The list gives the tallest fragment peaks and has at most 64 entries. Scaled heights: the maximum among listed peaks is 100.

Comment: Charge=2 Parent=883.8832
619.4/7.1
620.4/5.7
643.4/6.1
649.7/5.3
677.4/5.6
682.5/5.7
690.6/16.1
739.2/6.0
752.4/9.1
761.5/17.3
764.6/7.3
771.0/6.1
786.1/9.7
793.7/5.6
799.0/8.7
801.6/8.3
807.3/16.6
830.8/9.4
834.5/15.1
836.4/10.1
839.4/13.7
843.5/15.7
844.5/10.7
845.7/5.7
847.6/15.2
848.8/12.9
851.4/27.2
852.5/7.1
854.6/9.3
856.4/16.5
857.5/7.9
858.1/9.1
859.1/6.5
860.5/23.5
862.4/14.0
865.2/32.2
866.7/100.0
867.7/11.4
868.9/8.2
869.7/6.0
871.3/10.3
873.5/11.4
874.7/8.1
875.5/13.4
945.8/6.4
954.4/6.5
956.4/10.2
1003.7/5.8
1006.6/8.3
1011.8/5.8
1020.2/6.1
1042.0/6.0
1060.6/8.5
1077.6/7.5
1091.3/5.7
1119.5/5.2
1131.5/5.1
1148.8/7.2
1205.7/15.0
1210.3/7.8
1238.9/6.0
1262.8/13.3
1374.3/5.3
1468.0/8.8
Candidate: AVEDFSDNQAANGGTDR (98%)
Mods: none | Precursor mass error: +0.9 ppm | Explained intensity: 23% | Cleavages seen: 9 of 16 | Precursor neutral mass: 1765.752 Da | Residues whose order the peaks leave open: A1-V2, D4-F5, N8-Q9, G13-R17
Fragment assignments: 619.4: y6, 649.7: b6, 690.6: y7, 761.5: y8, 764.6: b7, 799.0: y15++, 860.5: b8-H2O, 1003.7: y10, 1006.6: b9, 1060.6: b10-NH3, 1077.6: b10, 1131.5: b11-NH3, 1148.8: b11, 1205.7: y12, 1262.8: b12, 1468.0: y14

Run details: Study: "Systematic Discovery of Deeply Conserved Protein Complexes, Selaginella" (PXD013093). Organism: Selaginella moellendorffii. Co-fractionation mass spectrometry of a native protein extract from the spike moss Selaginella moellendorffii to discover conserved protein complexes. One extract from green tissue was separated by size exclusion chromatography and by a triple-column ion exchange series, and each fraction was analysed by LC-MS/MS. Sample details: run type: fraction series; material: green tissue; extract: native protein extract, size exclusion chromatography; fraction: SEC fraction 06. Protease used: trypsin. The measurements were made on Orbitrap Fusion Lumos. Fragment m/z values are accurate only to about 0.5.